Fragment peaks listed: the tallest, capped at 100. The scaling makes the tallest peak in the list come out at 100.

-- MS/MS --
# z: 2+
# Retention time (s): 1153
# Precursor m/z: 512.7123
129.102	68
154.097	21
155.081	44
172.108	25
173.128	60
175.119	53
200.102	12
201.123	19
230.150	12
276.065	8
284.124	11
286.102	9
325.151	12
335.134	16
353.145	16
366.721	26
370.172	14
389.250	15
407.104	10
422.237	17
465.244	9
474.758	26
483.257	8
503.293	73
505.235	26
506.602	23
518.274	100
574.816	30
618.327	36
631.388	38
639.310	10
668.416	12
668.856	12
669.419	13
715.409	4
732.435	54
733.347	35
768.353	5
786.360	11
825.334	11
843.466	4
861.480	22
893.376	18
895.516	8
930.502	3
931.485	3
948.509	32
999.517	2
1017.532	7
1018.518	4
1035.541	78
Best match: MC[Carbamidomethyl]DIGDASR, probability 90%
Elemental formula: C38H65N13O16S2
Calculated monoisotopic mass: 1023.4114 Da
From protein: Terminal uridylyltransferase 7 (TUT7, Q5VYS8)
Residues: 1157-1165
Organism: Homo sapiens
Precursor neutral mass: 1023.410 Da
Stretches of unproven order: G5-S8
Assigned peaks: 175.119 -> y1, 505.235 -> y5, 733.347 -> y7, 893.376 -> y8, 407.104 -> b3

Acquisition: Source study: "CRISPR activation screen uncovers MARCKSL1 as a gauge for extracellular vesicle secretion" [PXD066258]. Source organism: Homo sapiens. TurboID streptavidin pull-down gel bands; reduction, alkylation, in-gel trypsin digestion. For digestion, trypsin was used. Fragmentation = HCD.